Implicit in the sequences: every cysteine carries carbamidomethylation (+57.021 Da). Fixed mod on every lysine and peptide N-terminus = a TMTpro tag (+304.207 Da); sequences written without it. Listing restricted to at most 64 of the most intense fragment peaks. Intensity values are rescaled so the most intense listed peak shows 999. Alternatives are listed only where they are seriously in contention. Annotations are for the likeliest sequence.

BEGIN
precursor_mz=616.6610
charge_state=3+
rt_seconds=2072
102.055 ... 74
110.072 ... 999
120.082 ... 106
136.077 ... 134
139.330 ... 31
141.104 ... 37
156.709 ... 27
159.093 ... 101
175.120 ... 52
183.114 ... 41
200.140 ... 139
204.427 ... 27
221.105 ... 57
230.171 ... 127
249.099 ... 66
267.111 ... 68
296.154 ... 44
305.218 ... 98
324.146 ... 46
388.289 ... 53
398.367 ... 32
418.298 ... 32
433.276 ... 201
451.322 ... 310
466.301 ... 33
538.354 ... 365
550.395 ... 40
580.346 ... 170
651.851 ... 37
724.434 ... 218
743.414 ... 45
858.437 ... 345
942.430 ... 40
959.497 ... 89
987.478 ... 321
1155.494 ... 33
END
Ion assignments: 451.322 [y1], 538.354 [y2], 724.434 [y3], 433.276 [b1], 580.346 [b2], 743.414 [b3], 858.437 [b4], 987.478 [b5], 249.099 [EH-H2O internal], 267.111 [EH internal], 296.154 [HW-CO internal], 324.146 [HW internal], 102.055 [immonium E], 110.072 [immonium H], 120.082 [immonium F], 136.077 [immonium Y], 159.093 [immonium W], 305.218 [intact tag]
Candidate sequences: {"QFYDEHWSK": "near certain"}
Chemical formula: C74[13C]14H124N16[15N]4O23; Calculated mass: 1846.9499 Da; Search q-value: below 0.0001; Source protein: Cytoplasmic dynein 1 intermediate chain 1 (Dync1i1, O88485); Residues whose order the peaks leave open: none

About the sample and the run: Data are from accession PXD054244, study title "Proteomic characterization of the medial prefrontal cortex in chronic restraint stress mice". Species of origin: Mus musculus. Conditions of this sample: material: medial prefrontal cortex. Proteolysis was carried out with trypsin. Instrument for these spectra: Orbitrap Fusion Lumos.